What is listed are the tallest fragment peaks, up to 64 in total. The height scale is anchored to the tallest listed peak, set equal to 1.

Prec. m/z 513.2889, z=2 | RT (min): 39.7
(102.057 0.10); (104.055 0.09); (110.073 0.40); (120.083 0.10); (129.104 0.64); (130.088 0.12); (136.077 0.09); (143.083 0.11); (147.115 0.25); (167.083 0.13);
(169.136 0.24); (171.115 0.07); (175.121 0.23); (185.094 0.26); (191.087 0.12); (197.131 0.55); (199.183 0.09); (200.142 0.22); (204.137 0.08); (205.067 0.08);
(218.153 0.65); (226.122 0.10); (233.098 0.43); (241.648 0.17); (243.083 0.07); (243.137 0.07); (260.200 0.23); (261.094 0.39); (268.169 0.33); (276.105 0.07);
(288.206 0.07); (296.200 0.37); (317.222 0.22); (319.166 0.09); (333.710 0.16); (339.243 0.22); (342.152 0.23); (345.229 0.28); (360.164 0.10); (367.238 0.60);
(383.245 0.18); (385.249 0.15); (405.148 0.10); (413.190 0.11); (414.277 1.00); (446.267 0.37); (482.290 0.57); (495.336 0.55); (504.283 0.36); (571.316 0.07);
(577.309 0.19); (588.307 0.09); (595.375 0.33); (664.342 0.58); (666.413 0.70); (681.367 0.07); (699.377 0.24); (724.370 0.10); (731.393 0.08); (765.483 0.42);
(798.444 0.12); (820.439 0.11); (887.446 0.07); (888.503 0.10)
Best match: EMVALHGLR (prob. 99%)
Mods: none
Monoisotopic mass: 1024.5488 Da
Share of listed intensity explained: 35%
Cleavages seen: 7 of 8
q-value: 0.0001
Stretches of unproven order: E1-M2
Assignments: 102.057 a1, 104.055 imm M, 110.073 imm H, 175.121 y1, 233.098 a2, 241.648 y4++, 243.083 b2-H2O, 261.094 b2, 288.206 y2, 333.710 y6++, 342.152 b3-H2O, 345.229 y3, 360.164 b3, 383.245 y7++, 413.190 b4-H2O, 482.290 y4, 504.283 precursor-H2O++, 595.375 y5, 666.413 y6, 765.483 y7

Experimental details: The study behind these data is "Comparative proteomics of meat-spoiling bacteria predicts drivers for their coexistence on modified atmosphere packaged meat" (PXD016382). Recorded for this sample: material: bacterial cells; medium: meat simulation medium; time: exponential growth phase. The protease used was trypsin. Fragment spectra were generated by HCD and measured on Q Exactive HF-X.